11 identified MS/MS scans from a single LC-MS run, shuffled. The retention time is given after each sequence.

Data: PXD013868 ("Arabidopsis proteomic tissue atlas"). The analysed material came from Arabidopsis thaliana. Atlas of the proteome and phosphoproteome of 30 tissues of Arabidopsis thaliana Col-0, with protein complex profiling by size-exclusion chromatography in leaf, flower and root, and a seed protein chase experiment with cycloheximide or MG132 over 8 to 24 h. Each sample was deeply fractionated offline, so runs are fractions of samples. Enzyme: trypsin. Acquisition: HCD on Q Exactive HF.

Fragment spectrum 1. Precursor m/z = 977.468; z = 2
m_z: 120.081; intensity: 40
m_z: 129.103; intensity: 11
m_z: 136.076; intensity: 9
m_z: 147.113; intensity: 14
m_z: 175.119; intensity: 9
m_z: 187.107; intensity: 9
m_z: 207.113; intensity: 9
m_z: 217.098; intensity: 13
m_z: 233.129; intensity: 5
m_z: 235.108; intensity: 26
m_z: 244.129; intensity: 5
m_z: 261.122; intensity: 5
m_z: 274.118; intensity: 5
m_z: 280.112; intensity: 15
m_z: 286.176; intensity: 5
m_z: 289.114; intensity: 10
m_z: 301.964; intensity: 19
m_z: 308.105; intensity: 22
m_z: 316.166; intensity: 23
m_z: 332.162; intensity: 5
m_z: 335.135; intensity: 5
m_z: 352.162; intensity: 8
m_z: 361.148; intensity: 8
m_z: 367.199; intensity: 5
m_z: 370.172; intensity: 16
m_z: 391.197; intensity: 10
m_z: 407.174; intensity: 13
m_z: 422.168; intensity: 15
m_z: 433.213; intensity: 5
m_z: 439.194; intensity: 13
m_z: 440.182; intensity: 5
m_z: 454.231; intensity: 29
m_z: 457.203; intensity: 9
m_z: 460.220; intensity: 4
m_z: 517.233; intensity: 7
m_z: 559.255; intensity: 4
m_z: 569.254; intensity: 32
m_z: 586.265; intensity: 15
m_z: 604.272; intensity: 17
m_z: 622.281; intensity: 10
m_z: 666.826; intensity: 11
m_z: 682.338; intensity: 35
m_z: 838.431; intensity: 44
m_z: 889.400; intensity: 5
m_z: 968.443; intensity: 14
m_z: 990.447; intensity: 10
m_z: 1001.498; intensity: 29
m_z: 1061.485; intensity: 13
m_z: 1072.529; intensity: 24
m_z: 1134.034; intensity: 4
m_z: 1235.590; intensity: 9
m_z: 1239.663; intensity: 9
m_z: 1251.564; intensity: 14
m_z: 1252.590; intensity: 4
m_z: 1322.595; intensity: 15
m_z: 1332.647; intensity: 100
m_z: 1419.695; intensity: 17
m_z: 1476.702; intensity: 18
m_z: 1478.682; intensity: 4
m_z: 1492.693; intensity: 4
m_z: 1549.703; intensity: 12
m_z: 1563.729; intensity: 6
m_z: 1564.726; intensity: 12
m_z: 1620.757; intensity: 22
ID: FSVGSGSPYAYGVLDSGYK
Reliability: confident, 99%
Ions assigned:
immonium F: 120.081
y1-H2O: 129.103
immonium Y: 136.076
y1: 147.113
internal SV: 187.107
a2: 207.113
b2-H2O: 217.098
internal PY-CO: 233.129
b2: 235.108
internal SVG: 244.129
internal PY: 261.122
internal GSGS: 289.114
b3-H2O: 316.166
internal PYA: 332.162
y3: 367.199
b4: 391.197
y4: 454.231
b5-H2O: 460.220
b6-H2O: 517.233
y5: 569.254
b7-H2O: 604.272
b7: 622.281
y12++: 666.826
y6: 682.338
y8: 838.431
y9: 1001.498
y10: 1072.529
y11: 1235.590
y12: 1332.647
y13: 1419.695
y14: 1476.702
y15: 1563.729
y16: 1620.757
RT: 85.8 min

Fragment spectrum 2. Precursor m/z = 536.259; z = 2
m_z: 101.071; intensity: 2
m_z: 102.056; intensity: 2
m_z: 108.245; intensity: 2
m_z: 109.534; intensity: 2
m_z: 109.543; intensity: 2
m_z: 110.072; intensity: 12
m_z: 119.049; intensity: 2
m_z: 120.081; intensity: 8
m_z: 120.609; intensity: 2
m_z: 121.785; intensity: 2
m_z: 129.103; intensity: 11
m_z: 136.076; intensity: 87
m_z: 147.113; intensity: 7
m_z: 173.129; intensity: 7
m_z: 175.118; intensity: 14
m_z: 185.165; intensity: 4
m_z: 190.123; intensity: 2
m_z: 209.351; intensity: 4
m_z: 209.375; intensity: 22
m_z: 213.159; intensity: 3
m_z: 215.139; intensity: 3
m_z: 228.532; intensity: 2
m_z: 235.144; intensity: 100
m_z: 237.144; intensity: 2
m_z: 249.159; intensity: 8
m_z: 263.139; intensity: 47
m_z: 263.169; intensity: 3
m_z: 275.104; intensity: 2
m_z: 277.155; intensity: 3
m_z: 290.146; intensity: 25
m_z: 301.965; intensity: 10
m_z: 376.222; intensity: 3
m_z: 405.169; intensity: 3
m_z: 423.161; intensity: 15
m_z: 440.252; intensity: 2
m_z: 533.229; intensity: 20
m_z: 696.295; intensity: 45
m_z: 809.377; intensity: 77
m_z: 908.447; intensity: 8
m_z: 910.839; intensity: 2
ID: YVLYQDDR
Reliability: confident, 99%
Ions assigned:
immonium Q: 101.071
immonium Y: 136.076
y1: 175.118
internal VL-CO: 185.165
internal VL: 213.159
a2: 235.144
internal LY-CO: 249.159
b2: 263.139
internal LY: 277.155
y2: 290.146
b3: 376.222
y3: 405.169
y4: 533.229
y5: 696.295
y6: 809.377
y7: 908.447
RT: 49.7 min

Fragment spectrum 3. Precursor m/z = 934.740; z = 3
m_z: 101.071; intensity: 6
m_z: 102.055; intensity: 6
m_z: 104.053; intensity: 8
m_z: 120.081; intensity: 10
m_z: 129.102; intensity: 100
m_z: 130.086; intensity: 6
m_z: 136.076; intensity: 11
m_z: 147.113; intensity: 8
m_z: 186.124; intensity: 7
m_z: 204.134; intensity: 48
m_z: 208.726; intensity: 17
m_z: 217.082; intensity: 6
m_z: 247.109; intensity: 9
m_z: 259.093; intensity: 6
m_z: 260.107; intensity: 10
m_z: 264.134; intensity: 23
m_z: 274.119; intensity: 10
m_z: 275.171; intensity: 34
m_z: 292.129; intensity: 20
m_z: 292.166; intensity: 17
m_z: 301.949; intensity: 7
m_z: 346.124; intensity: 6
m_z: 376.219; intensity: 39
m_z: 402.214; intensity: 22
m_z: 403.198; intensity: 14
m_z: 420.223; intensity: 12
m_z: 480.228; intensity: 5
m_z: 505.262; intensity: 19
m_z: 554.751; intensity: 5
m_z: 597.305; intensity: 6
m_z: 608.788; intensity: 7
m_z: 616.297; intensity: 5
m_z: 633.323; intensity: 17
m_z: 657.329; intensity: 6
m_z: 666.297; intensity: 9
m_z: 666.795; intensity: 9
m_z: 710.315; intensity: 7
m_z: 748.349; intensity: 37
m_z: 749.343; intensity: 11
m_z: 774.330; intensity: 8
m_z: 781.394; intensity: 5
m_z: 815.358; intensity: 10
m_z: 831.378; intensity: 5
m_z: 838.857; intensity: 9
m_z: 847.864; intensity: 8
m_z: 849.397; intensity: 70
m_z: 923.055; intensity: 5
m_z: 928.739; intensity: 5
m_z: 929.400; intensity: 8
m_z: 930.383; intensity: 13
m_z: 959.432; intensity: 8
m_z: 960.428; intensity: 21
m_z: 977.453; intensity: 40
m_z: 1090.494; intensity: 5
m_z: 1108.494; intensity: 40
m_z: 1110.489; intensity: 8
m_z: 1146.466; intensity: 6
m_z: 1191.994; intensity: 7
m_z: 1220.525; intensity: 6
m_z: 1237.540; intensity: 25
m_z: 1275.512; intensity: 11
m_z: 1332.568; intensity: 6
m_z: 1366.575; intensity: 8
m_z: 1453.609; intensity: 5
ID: QYKPPPSSSFDDSEEMQTDQETAGK
Reliability: confident, 99%
Ions assigned:
a1: 101.071
immonium E: 102.055
immonium M: 104.053
immonium F: 120.081
y1-H2O: 129.102
y1-NH3: 130.086
immonium Y: 136.076
y1: 147.113
y2-H2O: 186.124
y2: 204.134
internal SE: 217.082
internal EE: 259.093
internal MQ: 260.107
a2: 264.134
b2-H2O: 274.119
y3: 275.171
b2: 292.129
internal YK: 292.166
internal SEE: 346.124
y4: 376.219
b3-H2O: 402.214
b3-NH3: 403.198
b3: 420.223
y9-H2O++: 480.228
y5: 505.262
y10++: 554.751
b5-NH3: 597.305
b11-H2O++: 608.788
y6-NH3: 616.297
y6: 633.323
b12-H2O++: 666.297
b12-NH3++: 666.795
y7: 748.349
b14-H2O++: 774.330
b7-NH3: 781.394
y8-H2O: 831.378
b15-H2O++: 838.857
b15++: 847.864
y8: 849.397
precursor-H2O+++: 928.739
y9-NH3: 960.428
y9: 977.453
y10: 1108.494
y22++: 1191.994
y11: 1237.540
b12-NH3: 1332.568
y12: 1366.575
y13: 1453.609
RT: 52.4 min

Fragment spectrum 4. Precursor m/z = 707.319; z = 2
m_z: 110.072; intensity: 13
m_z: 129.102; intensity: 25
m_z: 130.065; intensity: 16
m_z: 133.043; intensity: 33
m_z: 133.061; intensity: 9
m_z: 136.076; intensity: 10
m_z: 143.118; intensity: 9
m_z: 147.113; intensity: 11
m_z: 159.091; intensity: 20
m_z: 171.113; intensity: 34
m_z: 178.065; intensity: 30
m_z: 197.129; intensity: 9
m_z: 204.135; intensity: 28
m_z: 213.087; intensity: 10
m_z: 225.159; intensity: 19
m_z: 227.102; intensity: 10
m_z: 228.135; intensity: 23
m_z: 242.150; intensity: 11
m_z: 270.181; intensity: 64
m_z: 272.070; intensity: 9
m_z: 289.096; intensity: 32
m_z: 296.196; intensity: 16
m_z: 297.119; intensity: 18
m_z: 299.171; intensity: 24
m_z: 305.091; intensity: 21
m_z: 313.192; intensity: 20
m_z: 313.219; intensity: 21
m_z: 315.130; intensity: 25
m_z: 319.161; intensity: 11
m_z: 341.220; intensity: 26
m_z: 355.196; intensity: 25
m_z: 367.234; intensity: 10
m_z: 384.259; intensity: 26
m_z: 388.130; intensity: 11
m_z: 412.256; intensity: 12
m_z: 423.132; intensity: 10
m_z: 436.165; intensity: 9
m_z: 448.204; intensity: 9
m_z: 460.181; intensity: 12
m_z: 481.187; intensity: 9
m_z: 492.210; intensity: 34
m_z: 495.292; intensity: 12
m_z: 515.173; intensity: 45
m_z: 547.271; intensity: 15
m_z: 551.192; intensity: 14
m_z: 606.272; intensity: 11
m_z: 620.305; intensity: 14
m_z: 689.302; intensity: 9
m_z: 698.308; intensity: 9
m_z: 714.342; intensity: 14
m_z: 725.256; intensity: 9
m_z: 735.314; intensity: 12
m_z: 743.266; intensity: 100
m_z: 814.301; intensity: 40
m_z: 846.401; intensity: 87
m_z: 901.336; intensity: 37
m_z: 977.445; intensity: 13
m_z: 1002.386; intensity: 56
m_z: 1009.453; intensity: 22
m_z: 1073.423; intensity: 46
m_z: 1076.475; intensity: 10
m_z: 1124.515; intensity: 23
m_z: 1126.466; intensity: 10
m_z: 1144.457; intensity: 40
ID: LGVAATSAPMHDDE
Reliability: confident, 99%
Ions assigned:
immonium H: 110.072
a2: 143.118
b2: 171.113
internal GVA: 228.135
internal VAA: 242.150
b3: 270.181
internal GVAA: 299.171
b4: 341.220
a5: 384.259
b5: 412.256
internal PMHD: 481.187
b6-H2O: 495.292
y4: 515.173
precursor-H2O++: 698.308
y6-H2O: 725.256
y6: 743.266
y7: 814.301
y8: 901.336
y9: 1002.386
y10: 1073.423
y11: 1144.457
RT: 50.2 min

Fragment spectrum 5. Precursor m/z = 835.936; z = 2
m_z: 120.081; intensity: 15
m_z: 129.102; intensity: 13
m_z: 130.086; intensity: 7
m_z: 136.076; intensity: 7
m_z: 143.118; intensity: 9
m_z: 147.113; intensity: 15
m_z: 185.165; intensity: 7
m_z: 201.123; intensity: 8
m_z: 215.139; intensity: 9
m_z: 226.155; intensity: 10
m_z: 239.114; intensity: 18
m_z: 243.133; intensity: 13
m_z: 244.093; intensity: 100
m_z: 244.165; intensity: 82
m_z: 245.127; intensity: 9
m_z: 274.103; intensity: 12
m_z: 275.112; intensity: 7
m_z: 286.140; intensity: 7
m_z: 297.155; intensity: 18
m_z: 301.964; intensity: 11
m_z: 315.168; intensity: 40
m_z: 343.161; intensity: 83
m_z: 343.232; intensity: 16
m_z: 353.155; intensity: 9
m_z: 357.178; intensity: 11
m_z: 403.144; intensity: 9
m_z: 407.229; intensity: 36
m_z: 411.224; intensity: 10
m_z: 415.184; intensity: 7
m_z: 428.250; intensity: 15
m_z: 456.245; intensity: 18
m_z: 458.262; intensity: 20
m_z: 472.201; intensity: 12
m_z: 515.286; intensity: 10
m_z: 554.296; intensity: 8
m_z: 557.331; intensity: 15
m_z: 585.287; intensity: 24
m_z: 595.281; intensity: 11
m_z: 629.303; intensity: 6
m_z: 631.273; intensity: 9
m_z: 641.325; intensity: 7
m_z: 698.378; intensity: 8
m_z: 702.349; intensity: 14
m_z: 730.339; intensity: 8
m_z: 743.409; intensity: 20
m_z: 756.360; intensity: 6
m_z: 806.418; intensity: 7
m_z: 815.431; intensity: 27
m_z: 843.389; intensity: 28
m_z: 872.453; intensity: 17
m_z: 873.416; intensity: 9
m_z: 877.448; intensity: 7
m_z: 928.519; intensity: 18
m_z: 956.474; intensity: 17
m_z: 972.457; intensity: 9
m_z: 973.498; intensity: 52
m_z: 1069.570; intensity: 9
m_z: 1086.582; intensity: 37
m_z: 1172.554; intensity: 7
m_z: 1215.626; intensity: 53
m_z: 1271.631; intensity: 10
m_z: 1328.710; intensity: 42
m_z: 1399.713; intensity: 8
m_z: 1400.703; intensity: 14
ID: GDAVIEITEWVDVPK
Reliability: confident, 99%
Ions assigned:
y1-H2O: 129.102
y1-NH3: 130.086
y1: 147.113
internal IT: 215.139
y2-H2O: 226.155
internal IE: 243.133
b3: 244.093
y2: 244.165
internal DAV: 286.140
a4: 315.168
b4: 343.161
y3: 343.232
internal VDVP: 411.224
a5: 428.250
b5: 456.245
y4: 458.262
y5: 557.331
b6: 585.287
b7: 698.378
y6: 743.409
y7: 872.453
y8-NH3: 956.474
y8: 973.498
y9: 1086.582
y10: 1215.626
y11: 1328.710
RT: 108.6 min

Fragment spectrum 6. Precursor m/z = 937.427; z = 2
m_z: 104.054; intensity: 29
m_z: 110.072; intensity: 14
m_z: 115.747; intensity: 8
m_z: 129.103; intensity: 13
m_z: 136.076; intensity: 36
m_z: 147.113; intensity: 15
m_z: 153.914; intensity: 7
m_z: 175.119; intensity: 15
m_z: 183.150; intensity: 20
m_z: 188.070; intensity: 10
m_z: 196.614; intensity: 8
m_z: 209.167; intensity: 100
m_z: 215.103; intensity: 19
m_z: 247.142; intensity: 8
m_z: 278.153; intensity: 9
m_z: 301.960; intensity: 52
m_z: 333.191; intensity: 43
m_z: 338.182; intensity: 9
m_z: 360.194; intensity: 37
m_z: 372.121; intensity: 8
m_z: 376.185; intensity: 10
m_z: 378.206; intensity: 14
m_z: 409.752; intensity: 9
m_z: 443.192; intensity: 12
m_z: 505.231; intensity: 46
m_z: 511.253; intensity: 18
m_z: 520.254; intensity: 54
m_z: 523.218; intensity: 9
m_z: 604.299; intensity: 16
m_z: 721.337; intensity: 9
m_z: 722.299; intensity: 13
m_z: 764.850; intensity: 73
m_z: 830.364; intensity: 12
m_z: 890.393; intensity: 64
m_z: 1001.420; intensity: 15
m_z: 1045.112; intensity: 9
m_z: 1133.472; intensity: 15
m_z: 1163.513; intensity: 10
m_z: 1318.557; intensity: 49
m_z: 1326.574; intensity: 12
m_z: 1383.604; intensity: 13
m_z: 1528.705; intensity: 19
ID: VDMPLGQDQPAAEDEMK
Reliability: probable, 90%
Ions assigned:
immonium M: 104.054
y1-H2O: 129.103
y1: 147.113
b2: 215.103
y2: 278.153
b4: 443.192
internal PLGQD: 511.253
y6: 722.299
y14++: 764.850
y15++: 830.364
y8: 890.393
y9-NH3: 1001.420
y10: 1133.472
y12: 1318.557
y14: 1528.705
RT: 66.3 min

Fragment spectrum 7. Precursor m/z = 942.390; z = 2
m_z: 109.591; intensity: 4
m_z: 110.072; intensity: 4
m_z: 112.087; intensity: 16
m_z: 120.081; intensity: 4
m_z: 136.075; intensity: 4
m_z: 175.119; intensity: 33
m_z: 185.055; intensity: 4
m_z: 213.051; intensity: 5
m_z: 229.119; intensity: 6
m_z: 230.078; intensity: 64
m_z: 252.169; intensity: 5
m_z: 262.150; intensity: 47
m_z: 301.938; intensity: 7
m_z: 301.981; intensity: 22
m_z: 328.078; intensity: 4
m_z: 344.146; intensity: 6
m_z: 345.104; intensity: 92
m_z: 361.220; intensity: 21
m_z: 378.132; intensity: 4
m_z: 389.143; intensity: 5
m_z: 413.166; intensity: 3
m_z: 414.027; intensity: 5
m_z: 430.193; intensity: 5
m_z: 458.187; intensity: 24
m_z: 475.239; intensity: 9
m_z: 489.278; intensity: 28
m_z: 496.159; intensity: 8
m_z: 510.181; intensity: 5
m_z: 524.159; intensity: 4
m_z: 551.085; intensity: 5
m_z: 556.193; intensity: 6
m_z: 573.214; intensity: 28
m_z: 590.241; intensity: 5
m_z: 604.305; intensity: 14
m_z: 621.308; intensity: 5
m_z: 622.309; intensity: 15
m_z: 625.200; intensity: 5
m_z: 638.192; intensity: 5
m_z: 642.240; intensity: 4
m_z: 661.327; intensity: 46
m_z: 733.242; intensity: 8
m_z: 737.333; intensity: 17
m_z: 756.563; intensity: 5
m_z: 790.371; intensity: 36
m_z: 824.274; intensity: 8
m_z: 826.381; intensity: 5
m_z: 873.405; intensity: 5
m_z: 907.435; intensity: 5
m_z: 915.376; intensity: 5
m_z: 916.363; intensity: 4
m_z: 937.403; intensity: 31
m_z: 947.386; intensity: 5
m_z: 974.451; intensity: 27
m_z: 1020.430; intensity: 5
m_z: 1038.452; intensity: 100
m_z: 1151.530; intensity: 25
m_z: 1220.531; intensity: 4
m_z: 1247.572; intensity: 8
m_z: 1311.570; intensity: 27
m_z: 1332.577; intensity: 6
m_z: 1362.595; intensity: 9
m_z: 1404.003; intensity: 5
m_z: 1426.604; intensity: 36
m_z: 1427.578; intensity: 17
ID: NDDLDC[Carbamidomethyl]ITM[Oxidation]EGDQVSR
Reliability: confident, 99%
Ions assigned:
immonium R-NH3: 112.087
y1: 175.119
b2-NH3: 213.051
internal DL: 229.119
b2: 230.078
y2: 262.150
b3-NH3: 328.078
internal DDL: 344.146
b3: 345.104
y3: 361.220
internal TM[Oxidation]E: 378.132
a4: 430.193
b4: 458.187
y4: 489.278
b5-NH3: 556.193
b5: 573.214
y5: 604.305
y6: 661.327
b6: 733.242
y7: 790.371
y8-CH4SO: 873.405
y8: 937.403
b8: 947.386
y9-CH4SO: 974.451
y9-H2O: 1020.430
y9: 1038.452
y10: 1151.530
y11-CH4SO: 1247.572
y11: 1311.570
y12-CH4SO: 1362.595
y12: 1426.604
RT: 64.2 min

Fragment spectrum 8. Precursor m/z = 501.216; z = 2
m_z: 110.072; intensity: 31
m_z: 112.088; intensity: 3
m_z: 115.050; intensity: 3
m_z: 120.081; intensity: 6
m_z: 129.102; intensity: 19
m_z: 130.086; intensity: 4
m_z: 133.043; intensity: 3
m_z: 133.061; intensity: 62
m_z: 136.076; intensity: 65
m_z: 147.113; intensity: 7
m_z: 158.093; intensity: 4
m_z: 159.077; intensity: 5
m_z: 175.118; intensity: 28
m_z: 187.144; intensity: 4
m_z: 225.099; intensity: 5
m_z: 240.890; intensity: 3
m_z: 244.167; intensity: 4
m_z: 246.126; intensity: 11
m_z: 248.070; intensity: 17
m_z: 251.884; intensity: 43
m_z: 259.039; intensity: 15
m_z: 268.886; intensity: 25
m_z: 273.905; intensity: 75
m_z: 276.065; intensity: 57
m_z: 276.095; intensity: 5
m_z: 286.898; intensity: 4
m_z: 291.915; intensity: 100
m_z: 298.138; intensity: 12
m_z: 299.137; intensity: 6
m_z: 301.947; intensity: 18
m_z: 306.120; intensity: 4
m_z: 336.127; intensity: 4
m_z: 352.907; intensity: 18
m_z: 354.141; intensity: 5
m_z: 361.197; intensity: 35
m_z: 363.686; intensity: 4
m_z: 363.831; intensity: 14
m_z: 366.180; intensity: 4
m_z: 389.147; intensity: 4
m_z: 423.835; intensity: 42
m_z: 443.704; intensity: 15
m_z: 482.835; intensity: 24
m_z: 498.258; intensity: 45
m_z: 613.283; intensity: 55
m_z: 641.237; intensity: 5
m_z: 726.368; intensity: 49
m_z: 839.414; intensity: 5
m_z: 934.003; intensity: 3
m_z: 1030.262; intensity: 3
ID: DC[Carbamidomethyl]LDHWR
Reliability: confident, 99%
Ions assigned:
immonium H: 110.072
immonium R-NH3: 112.088
immonium C(cam): 133.043
y1-NH3: 158.093
y1: 175.118
a2: 248.070
b2: 276.065
y4-H2O++: 298.138
y2: 361.197
y5++: 363.686
b3: 389.147
y6++: 443.704
y3: 498.258
y4: 613.283
b5: 641.237
y5: 726.368
RT: 47.8 min

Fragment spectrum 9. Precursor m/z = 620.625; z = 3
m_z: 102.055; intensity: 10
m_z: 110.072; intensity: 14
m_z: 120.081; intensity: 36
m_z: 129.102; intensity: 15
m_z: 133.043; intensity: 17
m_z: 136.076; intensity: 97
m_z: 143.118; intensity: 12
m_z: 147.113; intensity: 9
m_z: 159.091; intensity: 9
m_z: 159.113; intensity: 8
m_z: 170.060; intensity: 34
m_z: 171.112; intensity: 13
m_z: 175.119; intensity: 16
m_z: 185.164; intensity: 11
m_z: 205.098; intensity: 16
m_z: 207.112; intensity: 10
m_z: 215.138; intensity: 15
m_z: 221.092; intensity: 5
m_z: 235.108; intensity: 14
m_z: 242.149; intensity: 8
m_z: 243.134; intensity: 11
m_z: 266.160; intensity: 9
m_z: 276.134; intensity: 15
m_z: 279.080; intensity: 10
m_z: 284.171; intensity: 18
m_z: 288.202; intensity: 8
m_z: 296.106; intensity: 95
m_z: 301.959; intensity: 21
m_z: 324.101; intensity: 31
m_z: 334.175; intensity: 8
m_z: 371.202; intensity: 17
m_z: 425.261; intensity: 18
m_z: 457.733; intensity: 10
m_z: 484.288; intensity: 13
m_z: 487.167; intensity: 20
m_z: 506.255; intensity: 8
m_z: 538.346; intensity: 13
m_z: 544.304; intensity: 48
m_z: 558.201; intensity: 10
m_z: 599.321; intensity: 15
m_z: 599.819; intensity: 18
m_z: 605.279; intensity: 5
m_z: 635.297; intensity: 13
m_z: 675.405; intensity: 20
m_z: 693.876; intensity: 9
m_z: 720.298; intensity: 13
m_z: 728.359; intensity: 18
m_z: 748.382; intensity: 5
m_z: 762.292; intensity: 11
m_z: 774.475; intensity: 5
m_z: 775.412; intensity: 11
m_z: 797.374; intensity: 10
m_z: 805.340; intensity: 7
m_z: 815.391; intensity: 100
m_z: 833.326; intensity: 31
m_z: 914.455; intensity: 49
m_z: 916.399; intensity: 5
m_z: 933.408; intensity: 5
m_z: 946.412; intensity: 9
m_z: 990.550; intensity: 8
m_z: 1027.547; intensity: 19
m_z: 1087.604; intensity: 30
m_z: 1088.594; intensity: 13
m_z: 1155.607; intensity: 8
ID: C[Carbamidomethyl]YYAFGALVSEDLSHK
Reliability: confident, 99%
Ions assigned:
immonium E: 102.055
immonium H: 110.072
immonium F: 120.081
y1-H2O: 129.102
a1: 133.043
immonium Y: 136.076
y1: 147.113
internal FG: 205.098
internal YA-CO: 207.112
internal YA: 235.108
internal GAL: 242.149
y2-H2O: 266.160
internal AFG: 276.134
y2: 284.171
a2: 296.106
b2: 324.101
y3: 371.202
y8++: 457.733
y4: 484.288
b3: 487.167
b4: 558.201
y5: 599.321
y6: 728.359
b6: 762.292
y7-H2O: 797.374
a7: 805.340
y7: 815.391
b7: 833.326
y8: 914.455
b8: 946.412
y9: 1027.547
y11: 1155.607
RT: 92.4 min

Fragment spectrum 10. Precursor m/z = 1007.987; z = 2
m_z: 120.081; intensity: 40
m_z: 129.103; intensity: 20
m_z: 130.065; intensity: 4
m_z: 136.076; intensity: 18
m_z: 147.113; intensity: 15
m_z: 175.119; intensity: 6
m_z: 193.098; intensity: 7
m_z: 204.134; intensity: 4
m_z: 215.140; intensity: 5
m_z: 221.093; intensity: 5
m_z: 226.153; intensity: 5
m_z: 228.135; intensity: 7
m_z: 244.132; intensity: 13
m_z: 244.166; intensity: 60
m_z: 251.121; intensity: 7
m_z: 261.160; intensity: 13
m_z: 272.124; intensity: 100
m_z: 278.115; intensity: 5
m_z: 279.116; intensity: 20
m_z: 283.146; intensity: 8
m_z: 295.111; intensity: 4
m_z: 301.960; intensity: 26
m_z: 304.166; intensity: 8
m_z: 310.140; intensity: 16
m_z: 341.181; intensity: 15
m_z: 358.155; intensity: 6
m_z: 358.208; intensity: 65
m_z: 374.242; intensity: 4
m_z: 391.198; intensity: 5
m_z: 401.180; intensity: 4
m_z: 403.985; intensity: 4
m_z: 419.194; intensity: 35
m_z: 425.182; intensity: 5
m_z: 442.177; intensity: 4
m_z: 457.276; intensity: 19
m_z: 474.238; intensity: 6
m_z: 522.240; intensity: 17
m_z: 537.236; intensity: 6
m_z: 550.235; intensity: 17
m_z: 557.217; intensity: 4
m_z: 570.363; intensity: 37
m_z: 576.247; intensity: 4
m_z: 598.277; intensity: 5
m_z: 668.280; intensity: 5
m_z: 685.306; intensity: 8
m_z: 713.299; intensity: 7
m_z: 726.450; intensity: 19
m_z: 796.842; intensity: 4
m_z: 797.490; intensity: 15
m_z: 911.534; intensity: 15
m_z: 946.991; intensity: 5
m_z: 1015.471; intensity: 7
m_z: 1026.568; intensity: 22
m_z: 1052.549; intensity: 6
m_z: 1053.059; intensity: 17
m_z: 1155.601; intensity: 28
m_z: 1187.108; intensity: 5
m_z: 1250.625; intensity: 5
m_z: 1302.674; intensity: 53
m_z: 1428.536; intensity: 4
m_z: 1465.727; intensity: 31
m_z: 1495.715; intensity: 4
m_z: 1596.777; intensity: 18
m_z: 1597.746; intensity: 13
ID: DGVFMYFEDNAGVIVNPK
Reliability: confident, 99%
Ions assigned:
immonium F: 120.081
y1-H2O: 129.103
immonium Y: 136.076
y1: 147.113
y2-H2O: 226.153
internal AGV: 228.135
a3: 244.132
y2: 244.166
internal FM-CO: 251.121
b3: 272.124
internal FM: 279.116
internal MY: 295.111
internal GVF: 304.166
y3-NH3: 341.181
y3: 358.208
a4: 391.198
b4-H2O: 401.180
b4: 419.194
y4: 457.276
a5: 522.240
b5: 550.235
y5: 570.363
a6: 685.306
b6: 713.299
y7: 726.450
y8: 797.490
y9: 911.534
y10: 1026.568
y11: 1155.601
y12: 1302.674
y13: 1465.727
y14: 1596.777
RT: 108.1 min

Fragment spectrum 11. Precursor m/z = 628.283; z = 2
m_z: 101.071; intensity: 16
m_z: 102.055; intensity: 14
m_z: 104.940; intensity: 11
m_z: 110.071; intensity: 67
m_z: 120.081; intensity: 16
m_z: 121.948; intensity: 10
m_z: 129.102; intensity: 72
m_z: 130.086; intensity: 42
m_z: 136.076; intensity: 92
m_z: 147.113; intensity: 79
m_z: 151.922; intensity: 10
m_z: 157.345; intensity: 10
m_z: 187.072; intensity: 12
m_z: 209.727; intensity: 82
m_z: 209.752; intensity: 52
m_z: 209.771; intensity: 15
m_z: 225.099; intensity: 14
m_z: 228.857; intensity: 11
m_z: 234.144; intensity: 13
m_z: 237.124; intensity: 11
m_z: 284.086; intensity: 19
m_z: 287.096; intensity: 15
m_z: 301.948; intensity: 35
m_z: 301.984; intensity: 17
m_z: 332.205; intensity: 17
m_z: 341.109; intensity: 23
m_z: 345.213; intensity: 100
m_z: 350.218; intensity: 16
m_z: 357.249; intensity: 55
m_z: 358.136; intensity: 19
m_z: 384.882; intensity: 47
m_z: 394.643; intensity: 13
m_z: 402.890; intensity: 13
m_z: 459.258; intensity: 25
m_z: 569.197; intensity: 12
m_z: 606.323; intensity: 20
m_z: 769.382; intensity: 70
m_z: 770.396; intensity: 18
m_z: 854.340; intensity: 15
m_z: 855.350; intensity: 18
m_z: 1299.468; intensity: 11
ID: EGDGQYFNPTK
Reliability: confident, 99%
Ions assigned:
immonium Q: 101.071
a1: 102.055
immonium F: 120.081
y1-H2O: 129.102
y1-NH3: 130.086
immonium Y: 136.076
y1: 147.113
b2: 187.072
b3-H2O: 284.086
b4-H2O: 341.109
y3: 345.213
internal GDGQ: 358.136
y4: 459.258
y5: 606.323
y6: 769.382
RT: 48.2 min